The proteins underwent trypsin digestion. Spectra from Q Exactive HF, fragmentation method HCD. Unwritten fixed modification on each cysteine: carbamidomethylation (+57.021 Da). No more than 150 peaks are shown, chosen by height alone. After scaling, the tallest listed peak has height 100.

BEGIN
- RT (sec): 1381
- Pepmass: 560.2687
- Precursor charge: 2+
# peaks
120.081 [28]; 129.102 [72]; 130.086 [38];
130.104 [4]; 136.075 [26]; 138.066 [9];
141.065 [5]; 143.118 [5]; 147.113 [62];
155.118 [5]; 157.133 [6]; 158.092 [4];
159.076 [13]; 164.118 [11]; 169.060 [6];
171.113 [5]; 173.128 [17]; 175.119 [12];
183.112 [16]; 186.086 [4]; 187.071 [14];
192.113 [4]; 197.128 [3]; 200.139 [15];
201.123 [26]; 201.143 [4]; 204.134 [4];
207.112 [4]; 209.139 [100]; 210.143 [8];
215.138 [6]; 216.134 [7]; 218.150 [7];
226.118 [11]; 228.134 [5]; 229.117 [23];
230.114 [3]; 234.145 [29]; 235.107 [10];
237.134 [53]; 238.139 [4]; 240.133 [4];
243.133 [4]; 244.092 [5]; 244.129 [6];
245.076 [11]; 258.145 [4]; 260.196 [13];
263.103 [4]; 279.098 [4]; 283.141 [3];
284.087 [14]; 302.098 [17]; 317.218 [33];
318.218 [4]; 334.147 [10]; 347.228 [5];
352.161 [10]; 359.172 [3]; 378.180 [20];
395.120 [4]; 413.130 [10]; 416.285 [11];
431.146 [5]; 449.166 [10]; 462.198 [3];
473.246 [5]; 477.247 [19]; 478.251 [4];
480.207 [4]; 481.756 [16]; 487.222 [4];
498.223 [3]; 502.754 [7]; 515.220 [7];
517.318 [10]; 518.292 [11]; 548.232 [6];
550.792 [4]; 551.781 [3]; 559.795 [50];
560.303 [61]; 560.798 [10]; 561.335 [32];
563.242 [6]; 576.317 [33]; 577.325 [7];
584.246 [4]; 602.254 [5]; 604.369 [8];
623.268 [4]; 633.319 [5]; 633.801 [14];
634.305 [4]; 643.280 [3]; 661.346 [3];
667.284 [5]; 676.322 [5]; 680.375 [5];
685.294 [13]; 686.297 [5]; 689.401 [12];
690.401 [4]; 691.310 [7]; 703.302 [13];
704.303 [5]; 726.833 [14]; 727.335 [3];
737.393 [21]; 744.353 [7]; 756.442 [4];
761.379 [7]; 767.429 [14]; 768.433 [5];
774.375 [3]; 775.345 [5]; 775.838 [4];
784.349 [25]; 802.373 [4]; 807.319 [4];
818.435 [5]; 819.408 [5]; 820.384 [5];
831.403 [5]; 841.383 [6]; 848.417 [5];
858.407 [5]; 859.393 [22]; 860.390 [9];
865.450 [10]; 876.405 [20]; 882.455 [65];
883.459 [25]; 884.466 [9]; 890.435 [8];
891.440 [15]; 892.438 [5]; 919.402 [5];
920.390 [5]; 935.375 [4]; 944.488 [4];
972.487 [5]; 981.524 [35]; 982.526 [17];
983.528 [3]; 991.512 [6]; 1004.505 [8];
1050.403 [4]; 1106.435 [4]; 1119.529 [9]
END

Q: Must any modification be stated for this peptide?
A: No.

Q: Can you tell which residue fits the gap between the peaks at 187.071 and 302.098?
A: A residue mass of 115.027, that of aspartate (D), matches the observed gap of 115.027.

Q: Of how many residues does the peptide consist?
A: Its length is 10 residues.

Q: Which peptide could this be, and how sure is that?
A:
#1 EGDEIVVCAK | 99%

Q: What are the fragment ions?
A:
- 129.102: y(1)-H2O
- 130.086: y(1)-NH3
- 130.104: y(1)-H2O isotope
- 147.113: y(1)
- 159.076: a(2)
- 169.060: b(2)-H2O
- 187.071: b(2)
- 200.139: y(2)-H2O
- 201.123: y(2)-NH3
- 201.143: y(2)-H2O isotope
- 218.150: y(2)
- 284.087: b(3)-H2O
- 302.098: b(3)
- 359.172: int(VVC)
- 378.180: y(3)
- 413.130: b(4)-H2O
- 477.247: y(4)
- 478.251: y(4) isotope
- 576.317: y(5)
- 577.325: y(5) isotope
- 689.401: y(6)
- 690.401: y(6) isotope
- 818.435: y(7)
- 972.487: y(9)-H2O
- 1119.529: p
Apparently also in the isolation window: HVDYSTVGLK, 2+, precursor 559.80. Ions: b(2) 237.134, y(2) 260.196, y(3) 317.218, b(3) 352.161, y(4) 416.285, b(4) 515.220, b(5) 602.254, y(6) 604.369, b(6) 703.302, y(7) 767.429, b(7) 802.373, b(8) 859.393, y(8) 882.455, y(9) 981.524